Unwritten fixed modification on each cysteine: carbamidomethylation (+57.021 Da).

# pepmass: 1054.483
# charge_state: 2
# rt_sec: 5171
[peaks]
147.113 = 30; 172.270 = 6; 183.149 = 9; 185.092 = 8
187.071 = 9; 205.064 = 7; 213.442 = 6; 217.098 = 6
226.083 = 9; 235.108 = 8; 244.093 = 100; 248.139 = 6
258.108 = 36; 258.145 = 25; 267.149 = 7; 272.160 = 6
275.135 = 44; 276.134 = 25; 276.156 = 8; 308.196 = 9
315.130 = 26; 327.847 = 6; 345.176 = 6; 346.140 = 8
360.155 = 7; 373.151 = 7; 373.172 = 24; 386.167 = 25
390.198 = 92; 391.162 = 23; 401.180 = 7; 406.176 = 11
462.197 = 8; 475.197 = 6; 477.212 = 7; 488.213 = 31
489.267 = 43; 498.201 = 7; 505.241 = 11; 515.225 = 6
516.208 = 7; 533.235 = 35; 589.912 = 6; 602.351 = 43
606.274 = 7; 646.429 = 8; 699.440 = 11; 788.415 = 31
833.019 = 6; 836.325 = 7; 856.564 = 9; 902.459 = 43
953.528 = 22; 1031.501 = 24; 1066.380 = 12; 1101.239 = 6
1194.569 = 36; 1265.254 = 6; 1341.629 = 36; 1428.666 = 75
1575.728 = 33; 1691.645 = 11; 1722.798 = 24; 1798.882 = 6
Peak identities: {"y1 +K": 147.113, "y2 +E": 276.156, "y3 +N": 390.198, "y4 +V": 489.267, "y5 +L": 602.351, "y7 +GE": 788.415, "y8 +N": 902.459, "y9 +E": 1031.501, "y10 +Y": 1194.569, "y11 +F": 1341.629, "y12 +S": 1428.666, "y13 +F": 1575.728, "y14 +F": 1722.798, "b3 +AAD": 258.108, "b4 +Q": 386.167, "b5 +F": 533.235, "y2-H2O": 258.145, "y3-NH3": 373.172, "b5-H2O": 515.225, "b5-NH3": 516.208, "a5": 505.241, "internal AD": 187.071, "internal FS-H2O": 217.098, "internal FS": 235.108, "internal DQ": 244.093, "internal QF-CO": 248.139, "internal QF": 276.134, "internal ADQ": 315.130, "internal DQF": 391.162, "internal ADQF": 462.197}
Assignment: AADQFFSFYENGELVNEK, confident, 99%
Molecular formula: C96H134N22O32; Monoisotopic mass: 2106.9535 Da; Intensity explained: 73%; Bond coverage: 14 of 17

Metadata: Proteins were digested with trypsin. The instrument was Q Exactive.